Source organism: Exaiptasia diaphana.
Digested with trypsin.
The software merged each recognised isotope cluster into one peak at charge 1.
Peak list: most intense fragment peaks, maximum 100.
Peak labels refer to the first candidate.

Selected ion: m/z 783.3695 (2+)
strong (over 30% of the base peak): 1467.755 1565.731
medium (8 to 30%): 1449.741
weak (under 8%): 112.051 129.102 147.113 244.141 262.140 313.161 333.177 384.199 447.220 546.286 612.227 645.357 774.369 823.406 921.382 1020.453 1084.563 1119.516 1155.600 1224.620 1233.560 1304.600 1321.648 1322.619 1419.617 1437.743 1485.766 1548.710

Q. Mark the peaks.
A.
147.113  y1 +K
262.140  y2 +D
333.177  y3 +A
447.220  y4 +N
546.286  y5 +V
645.357  y6 +V
1084.563  y10
1155.600  y11 +A
244.141  b2 +RS
921.382  b8
1020.453  b9 +V
1119.516  b10 +V
1233.560  b11 +N
1304.600  b12 +A
1419.617  b13 +D
129.102  y1-H2O
1224.620  y12-H3PO4
313.161  b3-H3PO4
384.199  b4-H3PO4
823.406  b8-H3PO4
1321.648  b13-H3PO4
774.369  prec-H2O^2
1565.731  prec

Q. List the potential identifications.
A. RSS(+79.97)APNLDVVNADK (95%)

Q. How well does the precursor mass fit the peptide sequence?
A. Theoretical m/z 783.3696; mass error -0.1 ppm.

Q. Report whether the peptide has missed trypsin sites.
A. 1 skipped, after R1.

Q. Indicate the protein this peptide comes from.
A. SH2 domain-containing protein (A0A913XYP4), residues 10 to 23; it is shared, with other genes numbering 1.